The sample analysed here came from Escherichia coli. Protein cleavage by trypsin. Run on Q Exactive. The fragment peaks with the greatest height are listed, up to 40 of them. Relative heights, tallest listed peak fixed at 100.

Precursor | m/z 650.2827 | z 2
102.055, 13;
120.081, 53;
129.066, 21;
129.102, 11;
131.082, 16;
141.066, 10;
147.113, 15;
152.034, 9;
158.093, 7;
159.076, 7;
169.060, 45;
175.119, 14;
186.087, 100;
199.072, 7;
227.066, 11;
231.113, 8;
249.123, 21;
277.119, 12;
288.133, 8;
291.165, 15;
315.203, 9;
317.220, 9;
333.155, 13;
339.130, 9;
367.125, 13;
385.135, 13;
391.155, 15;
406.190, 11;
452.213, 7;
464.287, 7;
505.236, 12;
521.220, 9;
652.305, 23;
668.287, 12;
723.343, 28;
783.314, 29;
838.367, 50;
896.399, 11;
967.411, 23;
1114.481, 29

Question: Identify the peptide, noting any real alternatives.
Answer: GQFEN(deam)AFNSER, confident, 99%

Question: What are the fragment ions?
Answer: imm. E 102.055, imm. F 120.081, a2 158.093, b2-NH3 169.060, y1 175.119, b2 186.087, int FE-CO 249.123, int FE 277.119, b3 333.155, y4 505.236, y5 652.305, y6 723.343, y7 838.367, y8 967.411, y9 1114.481

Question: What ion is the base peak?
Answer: At m/z 186.087: b2, corresponding to the first 2 residues (GQ), charge 1+.

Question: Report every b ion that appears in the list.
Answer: b2 and b3.

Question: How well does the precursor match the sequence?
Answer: The mass error is -1.5 ppm, as the calculated m/z is 650.2836.